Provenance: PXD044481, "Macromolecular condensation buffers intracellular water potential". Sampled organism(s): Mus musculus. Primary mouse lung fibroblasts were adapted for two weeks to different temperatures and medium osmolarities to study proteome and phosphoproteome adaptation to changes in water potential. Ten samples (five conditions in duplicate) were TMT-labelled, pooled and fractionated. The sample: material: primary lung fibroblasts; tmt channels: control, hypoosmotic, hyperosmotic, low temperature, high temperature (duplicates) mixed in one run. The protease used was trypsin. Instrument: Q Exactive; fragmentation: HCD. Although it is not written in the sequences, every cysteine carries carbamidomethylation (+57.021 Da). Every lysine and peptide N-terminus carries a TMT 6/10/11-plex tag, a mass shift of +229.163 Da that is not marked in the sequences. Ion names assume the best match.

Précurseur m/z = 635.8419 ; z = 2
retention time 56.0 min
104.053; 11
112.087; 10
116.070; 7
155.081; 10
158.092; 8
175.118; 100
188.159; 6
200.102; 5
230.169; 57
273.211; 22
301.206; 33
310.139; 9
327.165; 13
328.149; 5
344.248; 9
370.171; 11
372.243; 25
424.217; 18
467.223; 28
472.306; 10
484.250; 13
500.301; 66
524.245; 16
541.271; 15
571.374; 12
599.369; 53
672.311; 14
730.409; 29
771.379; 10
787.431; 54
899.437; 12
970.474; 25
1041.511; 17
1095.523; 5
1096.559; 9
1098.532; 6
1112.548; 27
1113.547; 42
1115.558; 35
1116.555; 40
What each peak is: {"175.118": "y1", "484.250": "y4", "541.271": "y5", "672.311": "y6", "771.379": "y7", "899.437": "y8", "970.474": "y9", "301.206": "b1", "372.243": "b2", "500.301": "b3", "599.369": "b4", "730.409": "b5", "787.431": "b6", "1096.559": "b9", "158.092": "y1-NH3", "370.171": "y3-NH3", "467.223": "y4-NH3", "524.245": "y5-NH3", "328.149": "y6-NH3 2+", "273.211": "a1", "344.248": "a2", "472.306": "a3", "571.374": "a4", "155.081": "internal GP", "200.102": "internal AQ", "310.139": "internal PPD", "104.053": "immonium M", "112.087": "immonium R-NH3", "230.169": "tag ion"}
Peptide call: AAQVMGPPDR (firm)
Molecular formula: C51[13C]4H92N15[15N]O16S | Explained intensity: 76% | Species: Mus musculus | Stretches of unproven order: P7-D9